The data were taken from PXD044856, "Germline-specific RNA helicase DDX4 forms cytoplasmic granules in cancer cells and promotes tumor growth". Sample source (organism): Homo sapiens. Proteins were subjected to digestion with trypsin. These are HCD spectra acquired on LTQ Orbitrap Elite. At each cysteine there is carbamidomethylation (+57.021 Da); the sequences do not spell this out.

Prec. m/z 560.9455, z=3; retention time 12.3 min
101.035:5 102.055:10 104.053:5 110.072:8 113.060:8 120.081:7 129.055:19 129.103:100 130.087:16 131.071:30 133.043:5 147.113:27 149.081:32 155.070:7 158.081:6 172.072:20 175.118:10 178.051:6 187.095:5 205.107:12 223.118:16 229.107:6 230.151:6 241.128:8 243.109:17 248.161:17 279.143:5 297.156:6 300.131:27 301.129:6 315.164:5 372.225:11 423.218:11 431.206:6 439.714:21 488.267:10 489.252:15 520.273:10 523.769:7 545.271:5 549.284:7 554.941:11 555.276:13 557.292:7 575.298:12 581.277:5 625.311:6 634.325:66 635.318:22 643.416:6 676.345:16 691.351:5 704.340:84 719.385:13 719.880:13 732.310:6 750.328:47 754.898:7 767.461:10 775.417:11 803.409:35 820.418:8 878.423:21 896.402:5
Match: RLSMSEVKDDNSATK, confident
Precursor error: -0.1 ppm; Share of listed intensity explained: 51%; Bond coverage: 9 of 14; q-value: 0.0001; From protein: Disks large homolog 5 (DLG5, Q8TDM6); Order not shown by the fragments: R1-M4, N11-A13
Annotated peaks: 129.103 [y1-H2O]; 704.340 [b6]; 750.328 [y7]; 803.409 [b7]; 147.113 [y1]; 878.423 [y8]; 439.714 [y8²⁺]; 248.161 [y2]; 130.087 [y1-NH3]; 676.345 [a6]; 489.252 [y9²⁺]; 555.276 [precursor-NH3³⁺]; 575.298 [b5]; 554.941 [precursor-H2O³⁺]; 775.417 [a7]; 102.055 [immonium E]; 520.273 [y5]; 488.267 [b4]; 557.292 [b5-H2O]; 523.769 [b9²⁺]; 431.206 [y8-NH3²⁺]; 230.151 [y2-H2O]; 104.053 [immonium M]